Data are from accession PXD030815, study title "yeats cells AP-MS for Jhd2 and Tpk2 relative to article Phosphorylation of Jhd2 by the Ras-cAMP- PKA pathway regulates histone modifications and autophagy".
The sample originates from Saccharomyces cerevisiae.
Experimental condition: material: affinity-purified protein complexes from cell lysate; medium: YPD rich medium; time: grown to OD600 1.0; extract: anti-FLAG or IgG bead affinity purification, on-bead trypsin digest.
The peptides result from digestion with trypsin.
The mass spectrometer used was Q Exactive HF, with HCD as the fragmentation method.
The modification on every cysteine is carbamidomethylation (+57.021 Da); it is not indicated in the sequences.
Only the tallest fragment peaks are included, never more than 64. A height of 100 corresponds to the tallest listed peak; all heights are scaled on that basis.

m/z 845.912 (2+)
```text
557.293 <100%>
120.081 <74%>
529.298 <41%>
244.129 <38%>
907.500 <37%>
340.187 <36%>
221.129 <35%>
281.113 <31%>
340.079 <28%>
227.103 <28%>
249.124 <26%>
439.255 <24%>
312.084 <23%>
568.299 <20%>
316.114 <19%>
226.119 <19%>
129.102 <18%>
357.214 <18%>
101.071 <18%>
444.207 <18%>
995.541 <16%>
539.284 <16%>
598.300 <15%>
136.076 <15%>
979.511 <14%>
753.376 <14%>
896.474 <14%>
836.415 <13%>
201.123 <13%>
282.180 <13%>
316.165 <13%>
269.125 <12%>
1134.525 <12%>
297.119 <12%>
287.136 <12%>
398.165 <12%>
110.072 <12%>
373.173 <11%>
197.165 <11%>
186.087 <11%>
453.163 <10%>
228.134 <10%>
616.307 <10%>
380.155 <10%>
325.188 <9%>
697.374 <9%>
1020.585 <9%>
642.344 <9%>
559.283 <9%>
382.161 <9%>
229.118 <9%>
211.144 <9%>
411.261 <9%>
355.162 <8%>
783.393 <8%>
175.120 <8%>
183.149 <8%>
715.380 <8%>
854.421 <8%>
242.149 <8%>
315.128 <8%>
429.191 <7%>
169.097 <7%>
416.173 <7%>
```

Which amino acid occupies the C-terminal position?
Aspartate, written D.

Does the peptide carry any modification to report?
No, nothing to report.

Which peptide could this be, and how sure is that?
KDEAIPELVEGQTFD
Certainty: 0.99

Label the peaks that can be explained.
101.071 [Imm-Q] | 120.081 [Imm-F] | 226.119 [b2-H2O] | 227.103 [b2-NH3] | 244.129 [b2] | 269.125 [internal-GQT-H2O] | 281.113 [y2] | 282.180 [internal-AIP] | 287.136 [internal-GQT] | 297.119 [internal-EGQ-H2O] | 315.128 [internal-EGQ] | 316.114 [internal-DEA] | 340.187 [internal-IPE] | 355.162 [b3-H2O] | 373.173 [b3] | 382.161 [y3] | 439.255 [internal-PELV] | 444.207 [b4] | 529.298 [a5] | 539.284 [b5-H2O] | 557.293 [b5] | 568.299 [internal-PELVE] | 783.393 [b7] | 896.474 [b8] | 995.541 [b9] | 1134.525 [y10]